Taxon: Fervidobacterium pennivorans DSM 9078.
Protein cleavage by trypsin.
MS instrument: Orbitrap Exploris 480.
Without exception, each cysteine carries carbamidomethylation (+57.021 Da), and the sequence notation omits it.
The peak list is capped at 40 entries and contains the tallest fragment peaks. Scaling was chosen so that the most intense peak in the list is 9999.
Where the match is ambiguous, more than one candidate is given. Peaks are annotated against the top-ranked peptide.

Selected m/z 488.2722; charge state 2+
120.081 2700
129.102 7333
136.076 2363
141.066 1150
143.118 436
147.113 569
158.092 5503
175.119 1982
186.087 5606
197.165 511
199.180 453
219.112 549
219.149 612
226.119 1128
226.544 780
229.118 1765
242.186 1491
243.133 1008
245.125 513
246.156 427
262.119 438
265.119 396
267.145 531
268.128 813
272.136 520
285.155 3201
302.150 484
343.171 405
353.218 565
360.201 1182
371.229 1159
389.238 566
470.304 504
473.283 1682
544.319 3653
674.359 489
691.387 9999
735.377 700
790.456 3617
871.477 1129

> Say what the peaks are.
y1 = 175.119 | y3 = 360.201 | y4 = 473.283 | y5 = 544.319 | y6 = 691.387 | y7 = 790.456 | b2 = 186.087 | b3 = 285.155 | y2-NH3 = 272.136 | y3-NH3 = 343.171 | y6-NH3 = 674.359 | b3-H2O = 267.145 | b3-NH3 = 268.128 | a2 = 158.092 | int. FA = 219.112 | F immonium = 120.081

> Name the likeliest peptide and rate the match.
NAVFALANR - 99%

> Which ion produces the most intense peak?
m/z 691.387 = y6; the last 6 residues (FALANR), charge 1+.

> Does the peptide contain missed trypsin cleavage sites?
Zero.

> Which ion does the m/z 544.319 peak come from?
m/z 544.319 is labelled y5, which refers to the last 5 residues (ALANR), charge 1+.

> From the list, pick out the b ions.
b2 and b3.